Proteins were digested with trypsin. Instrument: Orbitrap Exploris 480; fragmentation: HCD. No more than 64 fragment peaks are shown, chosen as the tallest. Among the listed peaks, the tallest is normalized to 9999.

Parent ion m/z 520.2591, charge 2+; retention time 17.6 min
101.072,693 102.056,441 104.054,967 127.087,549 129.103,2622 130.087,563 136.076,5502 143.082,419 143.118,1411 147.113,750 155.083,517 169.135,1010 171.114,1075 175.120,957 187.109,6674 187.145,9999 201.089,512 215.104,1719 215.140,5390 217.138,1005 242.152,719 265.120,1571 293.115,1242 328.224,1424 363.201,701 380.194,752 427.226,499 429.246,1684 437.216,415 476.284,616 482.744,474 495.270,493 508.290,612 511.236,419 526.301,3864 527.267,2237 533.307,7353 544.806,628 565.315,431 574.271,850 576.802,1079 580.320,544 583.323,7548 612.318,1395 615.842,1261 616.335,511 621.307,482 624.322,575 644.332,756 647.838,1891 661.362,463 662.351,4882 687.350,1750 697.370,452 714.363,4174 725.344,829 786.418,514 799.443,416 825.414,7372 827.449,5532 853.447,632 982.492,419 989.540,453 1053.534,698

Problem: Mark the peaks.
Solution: 102.056 -> E immonium | 136.076 -> Y immonium | 175.120 -> y1 | 187.109 -> a2 | 215.104 -> b2 | 363.201 -> y3 | 476.284 -> y4 | 533.307 -> y5 | 662.351 -> y6 | 825.414 -> y7

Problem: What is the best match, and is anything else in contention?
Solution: DVYEGLTSR
Assignment confidence: firm, 99%
Runners-up: none
Probably mixed in: MNKAELVAAVAEKTDM(ox)SKK (4+, m/z 520.78): 147.113 -> y1 | 574.271 -> b5 | 687.350 -> b6 | 786.418 -> b7 | 853.447 -> y7 | 982.492 -> y8 | 1053.534 -> y9